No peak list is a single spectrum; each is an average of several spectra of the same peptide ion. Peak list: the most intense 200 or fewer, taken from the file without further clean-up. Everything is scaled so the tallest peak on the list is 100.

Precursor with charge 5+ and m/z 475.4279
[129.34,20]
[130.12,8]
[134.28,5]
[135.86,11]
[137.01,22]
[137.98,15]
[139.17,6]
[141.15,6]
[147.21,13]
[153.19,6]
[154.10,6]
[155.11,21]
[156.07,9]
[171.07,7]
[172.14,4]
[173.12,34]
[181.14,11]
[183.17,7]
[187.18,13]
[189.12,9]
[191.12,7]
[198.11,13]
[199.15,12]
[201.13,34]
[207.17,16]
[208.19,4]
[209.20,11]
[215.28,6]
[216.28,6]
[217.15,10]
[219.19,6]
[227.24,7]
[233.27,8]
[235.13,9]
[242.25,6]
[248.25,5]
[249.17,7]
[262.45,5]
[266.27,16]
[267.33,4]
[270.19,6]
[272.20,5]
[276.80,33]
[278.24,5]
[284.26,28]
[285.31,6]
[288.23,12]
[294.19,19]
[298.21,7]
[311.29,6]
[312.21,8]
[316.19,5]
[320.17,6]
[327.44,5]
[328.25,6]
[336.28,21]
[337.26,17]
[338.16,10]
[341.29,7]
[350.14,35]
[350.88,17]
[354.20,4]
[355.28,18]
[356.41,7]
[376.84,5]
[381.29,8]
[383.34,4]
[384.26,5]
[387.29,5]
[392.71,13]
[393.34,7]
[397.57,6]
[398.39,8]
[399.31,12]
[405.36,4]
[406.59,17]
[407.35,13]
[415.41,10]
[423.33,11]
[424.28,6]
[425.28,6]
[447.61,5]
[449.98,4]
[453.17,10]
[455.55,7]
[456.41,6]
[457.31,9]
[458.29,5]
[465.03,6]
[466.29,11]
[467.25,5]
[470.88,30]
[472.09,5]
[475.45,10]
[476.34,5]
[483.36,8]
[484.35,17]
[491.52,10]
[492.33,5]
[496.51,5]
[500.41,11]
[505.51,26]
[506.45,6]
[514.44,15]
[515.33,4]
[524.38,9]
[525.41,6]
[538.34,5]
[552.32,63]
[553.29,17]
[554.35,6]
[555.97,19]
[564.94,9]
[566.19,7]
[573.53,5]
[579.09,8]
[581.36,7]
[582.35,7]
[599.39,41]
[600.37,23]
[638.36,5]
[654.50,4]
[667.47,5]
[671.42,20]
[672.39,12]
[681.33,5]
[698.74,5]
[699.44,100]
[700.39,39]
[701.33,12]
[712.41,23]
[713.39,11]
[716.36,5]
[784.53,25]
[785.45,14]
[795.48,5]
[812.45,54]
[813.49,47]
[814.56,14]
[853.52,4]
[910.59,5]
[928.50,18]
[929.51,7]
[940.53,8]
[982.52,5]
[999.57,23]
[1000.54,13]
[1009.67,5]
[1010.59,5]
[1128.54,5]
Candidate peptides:
#1 RHEEFLQSFAEADTLDEAHK (almost certain, 99%)
Modified residues: none | Calculated monoisotopic mass: 2372.1033 Da
Assignments:
  147.21 y(1)
  266.27 a(2) or y(2)-18
  276.80 b(4)^2+
  284.26 y(2)
  294.19 b(2)
  350.14 b(5)^2+
  355.28 y(3)
  423.33 b(3)
  466.29 y(4)-18
  470.88 b(7)^2+
  484.35 y(4)
  500.41 y(9)^2+
  514.44 b(8)^2+
  552.32 b(4)
  553.29 b(4) 13C
  564.94 y(10)^2+
  581.36 y(5)-18
  582.35 y(5)-17
  599.39 y(5)
  671.42 a(5)
  699.44 b(5)
  700.39 b(5) 13C
  712.41 y(6)
  713.39 y(6) 13C
  784.53 a(6)
  812.45 b(6)
  813.49 y(7)
  814.56 y(7) 13C
  928.50 y(8)
  929.51 y(8) 13C
  940.53 b(7)
  999.57 y(9)
  1000.54 y(9) 13C
  1128.54 y(10)

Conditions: In terms of species, the sample is from Zea mays. Ion dissociation was performed by HCD. Fragment masses are of low resolution, good to about 0.5 m/z.